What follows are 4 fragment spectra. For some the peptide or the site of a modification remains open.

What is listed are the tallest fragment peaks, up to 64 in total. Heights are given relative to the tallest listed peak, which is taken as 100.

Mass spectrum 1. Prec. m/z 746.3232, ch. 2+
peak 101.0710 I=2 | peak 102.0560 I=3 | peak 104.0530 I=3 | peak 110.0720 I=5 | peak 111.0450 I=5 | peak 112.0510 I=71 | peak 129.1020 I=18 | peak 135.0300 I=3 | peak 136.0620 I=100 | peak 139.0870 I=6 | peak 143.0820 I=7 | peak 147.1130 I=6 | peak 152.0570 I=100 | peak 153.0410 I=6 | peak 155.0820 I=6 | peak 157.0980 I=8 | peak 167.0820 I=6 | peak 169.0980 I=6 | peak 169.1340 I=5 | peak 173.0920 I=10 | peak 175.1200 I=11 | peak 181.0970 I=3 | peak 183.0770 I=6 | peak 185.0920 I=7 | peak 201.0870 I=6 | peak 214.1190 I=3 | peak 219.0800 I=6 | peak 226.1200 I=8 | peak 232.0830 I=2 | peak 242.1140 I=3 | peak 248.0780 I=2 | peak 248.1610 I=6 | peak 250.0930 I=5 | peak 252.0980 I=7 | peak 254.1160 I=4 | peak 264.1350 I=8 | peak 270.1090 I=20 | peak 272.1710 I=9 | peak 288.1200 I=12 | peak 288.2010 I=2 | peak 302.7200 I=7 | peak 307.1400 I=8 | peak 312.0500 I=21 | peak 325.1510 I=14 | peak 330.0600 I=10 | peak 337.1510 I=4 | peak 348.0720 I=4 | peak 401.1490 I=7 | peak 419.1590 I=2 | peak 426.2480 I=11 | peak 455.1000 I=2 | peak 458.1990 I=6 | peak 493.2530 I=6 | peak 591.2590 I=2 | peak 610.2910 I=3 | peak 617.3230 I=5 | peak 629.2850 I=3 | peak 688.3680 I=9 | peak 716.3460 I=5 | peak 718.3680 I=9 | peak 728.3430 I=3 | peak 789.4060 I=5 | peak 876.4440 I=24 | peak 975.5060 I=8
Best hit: EASMVSTAS[+79.9663]SNVTK [toss-up] / EASMVSTASS[+79.9663]NVTK [toss-up]
Annotation, taking the likeliest candidate:
peak 101.0710 I=2 ? | peak 102.0560 I=3 a1+ | peak 104.0530 I=3 M immonium | peak 110.0720 I=5 ? | peak 111.0450 I=5 ? | peak 112.0510 I=71 ? | peak 129.1020 I=18 y1-H2O+ | peak 135.0300 I=3 ? | peak 136.0620 I=100 ? | peak 139.0870 I=6 ? | peak 143.0820 I=7 ? | peak 147.1130 I=6 y1+ | peak 152.0570 I=100 ? | peak 153.0410 I=6 ? | peak 155.0820 I=6 ? | peak 157.0980 I=8 ? | peak 167.0820 I=6 ? | peak 169.0980 I=6 ? | peak 169.1340 I=5 ? | peak 173.0920 I=10 a2+ | peak 175.1200 I=11 ? | peak 181.0970 I=3 ? | peak 183.0770 I=6 b2-H2O+ | peak 185.0920 I=7 ? | peak 201.0870 I=6 b2+ | peak 214.1190 I=3 ? | peak 219.0800 I=6 ? | peak 226.1200 I=8 ? | peak 232.0830 I=2 ? | peak 242.1140 I=3 ? | peak 248.0780 I=2 ? | peak 248.1610 I=6 y2+ | peak 250.0930 I=5 ? | peak 252.0980 I=7 ? | peak 254.1160 I=4 ? | peak 264.1350 I=8 ? | peak 270.1090 I=20 b3-H2O+ | peak 272.1710 I=9 ? | peak 288.1200 I=12 b3+ | peak 288.2010 I=2 ? | peak 302.7200 I=7 ? | peak 307.1400 I=8 ? | peak 312.0500 I=21 ? | peak 325.1510 I=14 ? | peak 330.0600 I=10 ? | peak 337.1510 I=4 ? | peak 348.0720 I=4 ? | peak 401.1490 I=7 b4-H2O+ | peak 419.1590 I=2 b4+ | peak 426.2480 I=11 ? | peak 455.1000 I=2 ? | peak 458.1990 I=6 ? | peak 493.2530 I=6 ? | peak 591.2590 I=2 ? | peak 610.2910 I=3 ? | peak 617.3230 I=5 y6-H3PO4+ | peak 629.2850 I=3 ? | peak 688.3680 I=9 y7-H3PO4+ | peak 716.3460 I=5 ? | peak 718.3680 I=9 ? | peak 728.3430 I=3 ? | peak 789.4060 I=5 y8-H3PO4+ | peak 876.4440 I=24 y9-H3PO4+ | peak 975.5060 I=8 y10-H3PO4+

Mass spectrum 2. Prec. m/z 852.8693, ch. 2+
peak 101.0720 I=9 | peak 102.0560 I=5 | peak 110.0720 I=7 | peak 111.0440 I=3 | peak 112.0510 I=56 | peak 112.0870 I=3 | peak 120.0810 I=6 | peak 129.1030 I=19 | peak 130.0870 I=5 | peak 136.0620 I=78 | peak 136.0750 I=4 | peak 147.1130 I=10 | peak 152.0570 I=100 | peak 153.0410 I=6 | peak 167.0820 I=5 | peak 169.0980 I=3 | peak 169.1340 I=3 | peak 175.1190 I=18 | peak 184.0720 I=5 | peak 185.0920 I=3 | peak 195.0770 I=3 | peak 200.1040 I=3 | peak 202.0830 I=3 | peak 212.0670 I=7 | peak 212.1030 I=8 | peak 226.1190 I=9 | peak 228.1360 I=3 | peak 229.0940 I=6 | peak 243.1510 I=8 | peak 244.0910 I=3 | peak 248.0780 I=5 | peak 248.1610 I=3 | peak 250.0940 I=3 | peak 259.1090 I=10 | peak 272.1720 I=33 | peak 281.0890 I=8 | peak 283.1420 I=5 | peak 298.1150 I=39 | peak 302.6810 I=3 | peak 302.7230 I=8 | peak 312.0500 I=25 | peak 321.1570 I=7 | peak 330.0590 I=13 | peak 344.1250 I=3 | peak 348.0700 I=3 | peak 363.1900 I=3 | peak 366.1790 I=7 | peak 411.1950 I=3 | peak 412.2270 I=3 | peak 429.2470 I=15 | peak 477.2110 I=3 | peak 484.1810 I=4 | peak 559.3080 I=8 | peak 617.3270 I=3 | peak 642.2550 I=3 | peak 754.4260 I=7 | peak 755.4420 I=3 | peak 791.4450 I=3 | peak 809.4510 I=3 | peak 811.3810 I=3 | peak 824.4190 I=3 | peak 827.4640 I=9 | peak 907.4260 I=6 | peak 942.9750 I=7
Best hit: NNS[+79.9663]ISTT[+79.9663]PITSPNAK [toss-up] / NNS[+79.9663]IST[+79.9663]TPITSPNAK [long shot] / NNS[+79.9663]IS[+79.9663]TTPITSPNAK [long shot] / NNSIS[+79.9663]TT[+79.9663]PITSPNAK [long shot]
Annotation, taking the likeliest candidate:
peak 101.0720 I=9 ? | peak 102.0560 I=5 ? | peak 110.0720 I=7 ? | peak 111.0440 I=3 ? | peak 112.0510 I=56 ? | peak 112.0870 I=3 ? | peak 120.0810 I=6 ? | peak 129.1030 I=19 y1-H2O+ | peak 130.0870 I=5 y1-NH3+ | peak 136.0620 I=78 ? | peak 136.0750 I=4 ? | peak 147.1130 I=10 y1+ | peak 152.0570 I=100 ? | peak 153.0410 I=6 ? | peak 167.0820 I=5 ? | peak 169.0980 I=3 ? | peak 169.1340 I=3 ? | peak 175.1190 I=18 ? | peak 184.0720 I=5 ? | peak 185.0920 I=3 ? | peak 195.0770 I=3 ? | peak 200.1040 I=3 ? | peak 202.0830 I=3 ? | peak 212.0670 I=7 b2-NH3+ | peak 212.1030 I=8 ? | peak 226.1190 I=9 ? | peak 228.1360 I=3 ? | peak 229.0940 I=6 b2+ | peak 243.1510 I=8 ? | peak 244.0910 I=3 ? | peak 248.0780 I=5 ? | peak 248.1610 I=3 ? | peak 250.0940 I=3 ? | peak 259.1090 I=10 ? | peak 272.1720 I=33 ? | peak 281.0890 I=8 ? | peak 283.1420 I=5 ? | peak 298.1150 I=39 b3-H3PO4+ | peak 302.6810 I=3 ? | peak 302.7230 I=8 ? | peak 312.0500 I=25 ? | peak 321.1570 I=7 ? | peak 330.0590 I=13 ? | peak 344.1250 I=3 ? | peak 348.0700 I=3 ? | peak 363.1900 I=3 ? | peak 366.1790 I=7 ? | peak 411.1950 I=3 ? | peak 412.2270 I=3 ? | peak 429.2470 I=15 y4+ | peak 477.2110 I=3 ? | peak 484.1810 I=4 ? | peak 559.3080 I=8 ? | peak 617.3270 I=3 y6+ | peak 642.2550 I=3 ? | peak 754.4260 I=7 ? | peak 755.4420 I=3 ? | peak 791.4450 I=3 ? | peak 809.4510 I=3 y8-H2O+ | peak 811.3810 I=3 ? | peak 824.4190 I=3 ? | peak 827.4640 I=9 y8+ | peak 907.4260 I=6 ? | peak 942.9750 I=7 ?

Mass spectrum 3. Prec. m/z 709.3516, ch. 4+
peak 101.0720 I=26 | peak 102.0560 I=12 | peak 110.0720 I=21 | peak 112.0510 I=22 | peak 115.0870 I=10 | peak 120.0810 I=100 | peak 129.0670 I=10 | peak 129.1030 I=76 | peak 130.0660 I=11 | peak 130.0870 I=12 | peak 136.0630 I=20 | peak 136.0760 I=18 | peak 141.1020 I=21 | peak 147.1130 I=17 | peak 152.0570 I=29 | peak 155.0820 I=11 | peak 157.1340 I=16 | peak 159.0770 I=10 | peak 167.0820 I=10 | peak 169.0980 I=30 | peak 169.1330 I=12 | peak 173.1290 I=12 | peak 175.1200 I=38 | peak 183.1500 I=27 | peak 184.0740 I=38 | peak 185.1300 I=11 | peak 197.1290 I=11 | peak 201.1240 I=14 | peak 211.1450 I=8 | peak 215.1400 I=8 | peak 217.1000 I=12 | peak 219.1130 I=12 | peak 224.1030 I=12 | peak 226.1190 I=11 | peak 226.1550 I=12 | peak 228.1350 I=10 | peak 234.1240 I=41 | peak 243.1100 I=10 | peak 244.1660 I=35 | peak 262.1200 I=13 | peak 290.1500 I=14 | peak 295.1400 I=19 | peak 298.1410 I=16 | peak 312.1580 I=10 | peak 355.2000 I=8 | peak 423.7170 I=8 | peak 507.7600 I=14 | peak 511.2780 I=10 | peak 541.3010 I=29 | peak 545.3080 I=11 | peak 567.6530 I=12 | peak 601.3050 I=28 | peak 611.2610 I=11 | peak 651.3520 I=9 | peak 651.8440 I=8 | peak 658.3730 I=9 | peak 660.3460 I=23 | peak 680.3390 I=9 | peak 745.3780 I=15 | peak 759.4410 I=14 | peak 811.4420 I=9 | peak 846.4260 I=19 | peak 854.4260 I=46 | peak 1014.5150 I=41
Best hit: SAT[+79.9663]KVLEQATVFAALNQQPSEPAEPK [long shot] / S[+79.9663]ATKVLEQATVFAALNQQPSEPAEPK [long shot]
Annotation, taking the likeliest candidate:
peak 101.0720 I=26 Q immonium | peak 102.0560 I=12 E immonium | peak 110.0720 I=21 ? | peak 112.0510 I=22 ? | peak 115.0870 I=10 ? | peak 120.0810 I=100 F immonium | peak 129.0670 I=10 ? | peak 129.1030 I=76 y1-H2O+ | peak 130.0660 I=11 ? | peak 130.0870 I=12 y1-NH3+ | peak 136.0630 I=20 ? | peak 136.0760 I=18 ? | peak 141.1020 I=21 ? | peak 147.1130 I=17 y1+ | peak 152.0570 I=29 ? | peak 155.0820 I=11 ? | peak 157.1340 I=16 ? | peak 159.0770 I=10 b2+ | peak 167.0820 I=10 ? | peak 169.0980 I=30 ? | peak 169.1330 I=12 ? | peak 173.1290 I=12 ? | peak 175.1200 I=38 ? | peak 183.1500 I=27 ? | peak 184.0740 I=38 ? | peak 185.1300 I=11 ? | peak 197.1290 I=11 ? | peak 201.1240 I=14 ? | peak 211.1450 I=8 ? | peak 215.1400 I=8 ? | peak 217.1000 I=12 ? | peak 219.1130 I=12 ? | peak 224.1030 I=12 ? | peak 226.1190 I=11 ? | peak 226.1550 I=12 y2-H2O+ | peak 228.1350 I=10 ? | peak 234.1240 I=41 ? | peak 243.1100 I=10 ? | peak 244.1660 I=35 y2+ | peak 262.1200 I=13 ? | peak 290.1500 I=14 int. FAA | peak 295.1400 I=19 ? | peak 298.1410 I=16 int. EPA | peak 312.1580 I=10 ? | peak 355.2000 I=8 y3-H2O+ | peak 423.7170 I=8 ? | peak 507.7600 I=14 ? | peak 511.2780 I=10 ? | peak 541.3010 I=29 y5+ | peak 545.3080 I=11 ? | peak 567.6530 I=12 ? | peak 601.3050 I=28 ? | peak 611.2610 I=11 ? | peak 651.3520 I=9 ? | peak 651.8440 I=8 ? | peak 658.3730 I=9 ? | peak 660.3460 I=23 ? | peak 680.3390 I=9 b6+ | peak 745.3780 I=15 ? | peak 759.4410 I=14 ? | peak 811.4420 I=9 ? | peak 846.4260 I=19 ? | peak 854.4260 I=46 y8+ | peak 1014.5150 I=41 ?

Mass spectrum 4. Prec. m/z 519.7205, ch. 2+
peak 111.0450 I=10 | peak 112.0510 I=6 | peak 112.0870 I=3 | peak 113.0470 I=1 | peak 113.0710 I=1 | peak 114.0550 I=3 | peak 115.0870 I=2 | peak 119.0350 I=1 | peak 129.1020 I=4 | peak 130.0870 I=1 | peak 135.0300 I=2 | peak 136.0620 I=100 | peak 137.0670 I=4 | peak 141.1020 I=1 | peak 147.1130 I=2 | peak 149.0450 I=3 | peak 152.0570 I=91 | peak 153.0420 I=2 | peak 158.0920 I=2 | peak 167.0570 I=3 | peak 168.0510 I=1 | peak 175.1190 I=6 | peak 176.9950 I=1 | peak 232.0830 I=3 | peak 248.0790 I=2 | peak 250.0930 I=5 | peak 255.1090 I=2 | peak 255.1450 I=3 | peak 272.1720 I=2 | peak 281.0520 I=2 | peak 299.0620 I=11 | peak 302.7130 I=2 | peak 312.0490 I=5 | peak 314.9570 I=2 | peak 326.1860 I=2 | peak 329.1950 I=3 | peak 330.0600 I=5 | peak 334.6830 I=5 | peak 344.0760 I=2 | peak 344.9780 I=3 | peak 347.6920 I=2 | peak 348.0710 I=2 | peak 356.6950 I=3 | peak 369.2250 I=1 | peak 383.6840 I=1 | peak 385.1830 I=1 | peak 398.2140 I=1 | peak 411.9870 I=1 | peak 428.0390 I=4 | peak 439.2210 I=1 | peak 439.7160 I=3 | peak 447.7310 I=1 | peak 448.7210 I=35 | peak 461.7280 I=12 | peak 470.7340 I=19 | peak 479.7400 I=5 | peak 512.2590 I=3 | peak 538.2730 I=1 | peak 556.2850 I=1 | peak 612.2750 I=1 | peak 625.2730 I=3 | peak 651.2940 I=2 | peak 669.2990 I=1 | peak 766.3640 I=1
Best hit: [+42.0106]-ADRGTS[+79.9663]GPR [likely] / [+42.0106]-ADRGT[+79.9663]SGPR [long shot]
Annotation, taking the likeliest candidate:
peak 111.0450 I=10 ? | peak 112.0510 I=6 ? | peak 112.0870 I=3 R-NH3 immonium | peak 113.0470 I=1 ? | peak 113.0710 I=1 ? | peak 114.0550 I=3 b1+ | peak 115.0870 I=2 ? | peak 119.0350 I=1 ? | peak 129.1020 I=4 ? | peak 130.0870 I=1 ? | peak 135.0300 I=2 ? | peak 136.0620 I=100 ? | peak 137.0670 I=4 ? | peak 141.1020 I=1 ? | peak 147.1130 I=2 ? | peak 149.0450 I=3 ? | peak 152.0570 I=91 ? | peak 153.0420 I=2 ? | peak 158.0920 I=2 y1-NH3+ | peak 167.0570 I=3 ? | peak 168.0510 I=1 ? | peak 175.1190 I=6 y1+ | peak 176.9950 I=1 ? | peak 232.0830 I=3 ? | peak 248.0790 I=2 ? | peak 250.0930 I=5 ? | peak 255.1090 I=2 ? | peak 255.1450 I=3 y2-NH3+ | peak 272.1720 I=2 y2+ | peak 281.0520 I=2 ? | peak 299.0620 I=11 ? | peak 302.7130 I=2 ? | peak 312.0490 I=5 ? | peak 314.9570 I=2 ? | peak 326.1860 I=2 ? | peak 329.1950 I=3 y3+ | peak 330.0600 I=5 ? | peak 334.6830 I=5 ? | peak 344.0760 I=2 ? | peak 344.9780 I=3 ? | peak 347.6920 I=2 ? | peak 348.0710 I=2 ? | peak 356.6950 I=3 y7-H3PO4++ | peak 369.2250 I=1 ? | peak 383.6840 I=1 ? | peak 385.1830 I=1 b3+ | peak 398.2140 I=1 y4-H3PO4+ | peak 411.9870 I=1 ? | peak 428.0390 I=4 ? | peak 439.2210 I=1 ? | peak 439.7160 I=3 ? | peak 447.7310 I=1 ? | peak 448.7210 I=35 ? | peak 461.7280 I=12 ? | peak 470.7340 I=19 prec-H3PO4++ | peak 479.7400 I=5 ? | peak 512.2590 I=3 ? | peak 538.2730 I=1 ? | peak 556.2850 I=1 y6-H3PO4+ | peak 612.2750 I=1 b6-H3PO4+ | peak 625.2730 I=3 ? | peak 651.2940 I=2 ? | peak 669.2990 I=1 b7-H3PO4+ | peak 766.3640 I=1 ?

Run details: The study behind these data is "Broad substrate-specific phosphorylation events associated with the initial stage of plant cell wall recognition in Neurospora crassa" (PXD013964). Source species: Neurospora crassa. For digestion, trypsin was used. Measurements were performed with Q Exactive as the instrument.